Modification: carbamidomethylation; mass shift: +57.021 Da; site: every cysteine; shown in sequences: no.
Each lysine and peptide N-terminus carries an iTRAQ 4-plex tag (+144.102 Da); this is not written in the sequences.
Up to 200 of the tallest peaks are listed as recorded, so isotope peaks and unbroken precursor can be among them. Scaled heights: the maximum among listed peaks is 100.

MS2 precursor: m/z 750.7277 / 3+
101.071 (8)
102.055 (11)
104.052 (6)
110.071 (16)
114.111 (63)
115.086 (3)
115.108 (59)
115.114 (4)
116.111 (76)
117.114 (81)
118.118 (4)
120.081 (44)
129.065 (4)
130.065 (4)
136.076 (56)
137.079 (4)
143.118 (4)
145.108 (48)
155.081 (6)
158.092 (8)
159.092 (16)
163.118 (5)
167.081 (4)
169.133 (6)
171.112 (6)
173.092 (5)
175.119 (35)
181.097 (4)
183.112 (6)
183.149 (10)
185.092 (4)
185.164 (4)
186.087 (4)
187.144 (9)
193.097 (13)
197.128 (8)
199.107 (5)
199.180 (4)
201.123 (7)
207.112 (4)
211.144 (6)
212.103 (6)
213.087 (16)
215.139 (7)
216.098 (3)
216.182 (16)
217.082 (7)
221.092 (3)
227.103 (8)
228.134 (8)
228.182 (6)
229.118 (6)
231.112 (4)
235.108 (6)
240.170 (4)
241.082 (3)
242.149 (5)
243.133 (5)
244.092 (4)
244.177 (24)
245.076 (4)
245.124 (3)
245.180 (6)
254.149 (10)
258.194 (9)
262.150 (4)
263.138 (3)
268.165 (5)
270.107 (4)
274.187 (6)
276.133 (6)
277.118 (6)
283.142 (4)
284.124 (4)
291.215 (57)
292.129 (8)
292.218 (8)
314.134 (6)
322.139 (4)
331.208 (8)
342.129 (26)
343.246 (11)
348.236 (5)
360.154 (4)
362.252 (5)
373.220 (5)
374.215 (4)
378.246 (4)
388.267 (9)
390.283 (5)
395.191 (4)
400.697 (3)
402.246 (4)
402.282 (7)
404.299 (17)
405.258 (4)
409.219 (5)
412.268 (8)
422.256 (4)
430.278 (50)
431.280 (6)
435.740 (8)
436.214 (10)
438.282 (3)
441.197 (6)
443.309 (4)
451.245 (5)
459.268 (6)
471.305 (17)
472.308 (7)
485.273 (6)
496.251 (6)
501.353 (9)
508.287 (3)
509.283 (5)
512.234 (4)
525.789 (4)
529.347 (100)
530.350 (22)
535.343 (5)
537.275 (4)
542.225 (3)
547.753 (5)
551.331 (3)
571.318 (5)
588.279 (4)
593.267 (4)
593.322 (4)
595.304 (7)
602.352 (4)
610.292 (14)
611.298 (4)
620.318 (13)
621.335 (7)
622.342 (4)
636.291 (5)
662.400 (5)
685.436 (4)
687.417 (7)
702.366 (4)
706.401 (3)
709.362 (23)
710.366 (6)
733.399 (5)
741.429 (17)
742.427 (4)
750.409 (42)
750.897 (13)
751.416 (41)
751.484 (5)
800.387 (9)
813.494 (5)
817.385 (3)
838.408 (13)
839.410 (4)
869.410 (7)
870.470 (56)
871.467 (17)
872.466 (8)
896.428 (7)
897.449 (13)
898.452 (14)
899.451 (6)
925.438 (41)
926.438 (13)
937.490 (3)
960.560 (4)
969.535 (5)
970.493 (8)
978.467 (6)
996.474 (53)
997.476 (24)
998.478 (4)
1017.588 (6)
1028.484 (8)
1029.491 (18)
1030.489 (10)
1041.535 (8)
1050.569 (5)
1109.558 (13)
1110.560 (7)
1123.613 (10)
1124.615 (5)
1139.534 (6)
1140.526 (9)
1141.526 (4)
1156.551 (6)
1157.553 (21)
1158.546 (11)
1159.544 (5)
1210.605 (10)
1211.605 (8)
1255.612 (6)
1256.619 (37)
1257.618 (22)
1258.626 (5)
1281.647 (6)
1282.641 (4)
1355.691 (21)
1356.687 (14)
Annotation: [(175.119, "y1+"), (262.150, "y2+"), (409.219, "y3+"), (496.251, "y4+"), (610.292, "y5+"), (709.362, "y6+"), (838.408, "y7+"), (925.438, "y8+"), (996.474, "y9+"), (1109.558, "y10+"), (1210.605, "y11+"), (1281.647, "y12+"), (244.177, "b1+"), (331.208, "b2+"), (430.278, "b3+"), (529.347, "b4+"), (741.429, "b6+"), (870.470, "b7+"), (969.535, "b8+"), (158.092, "y1-NH3+"), (245.124, "y2-NH3+"), (593.267, "y5-NH3+"), (978.467, "y9-H2O+"), (412.268, "b3-H2O+"), (1123.613, "b10-H2O+"), (216.182, "a1+"), (402.282, "a3+"), (501.353, "a4+"), (143.118, "internal VA-CO"), (155.081, "internal AT-H2O"), (169.133, "internal VP-CO"), (171.112, "internal VA"), (173.092, "internal AT"), (185.092, "internal PD-CO"), (187.144, "internal TI-CO"), (197.128, "internal VP"), (201.123, "internal EV-CO"), (207.112, "internal SF-CO"), (213.087, "internal PD"), (215.139, "internal TI"), (217.082, "internal SE"), (229.118, "internal EV"), (235.108, "internal SF"), (245.076, "internal DE"), (322.139, "internal SFS"), (342.129, "internal PDE"), (441.197, "internal VPDE"), (512.234, "internal PDEVA"), (102.055, "imm E"), (120.081, "imm F"), (145.108, "cleaved tag"), (114.111, "reporter"), (115.108, "reporter"), (115.114, "reporter"), (116.111, "reporter"), (117.114, "reporter"), (118.118, "reporter isotope"), (245.180, "b1+ isotope"), (431.280, "b3+ isotope"), (530.350, "b4+ isotope"), (611.298, "y5+ isotope"), (710.366, "y6+ isotope"), (742.427, "b6+ isotope"), (839.410, "y7+ isotope"), (871.467, "b7+ isotope"), (872.466, "b7+ 2nd isotope"), (926.438, "y8+ isotope"), (997.476, "y9+ isotope"), (998.478, "y9+ 2nd isotope"), (1110.560, "y10+ isotope"), (1124.615, "b10-H2O+ isotope"), (1211.605, "y11+ isotope"), (1282.641, "y12+ isotope")]
Top candidate: VSVVPDEVATIASEVNSFSR
Conf.: 0.99
Alternatives: none
Calculated mass: 2249.1661 Da; Share of listed intensity explained: 54%; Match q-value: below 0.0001; Protein: FAD synthase (Flad1, Q8R123); Residues: 54-73; Protein's organism: Mus musculus; Residues whose order the peaks leave open: P5-D6

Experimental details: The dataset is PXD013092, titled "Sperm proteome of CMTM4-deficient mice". The material is from Mus musculus. Pooled sperm proteins reduced with DTT, alkylated with iodoacetamide, trypsin digested overnight, iTRAQ labelled; analysed on a Q Exactive. Conditions of this sample: material: sperm; itraq mix: Cmtm4 knockout and wild type. The digestion used trypsin. The spectra were recorded on Q Exactive.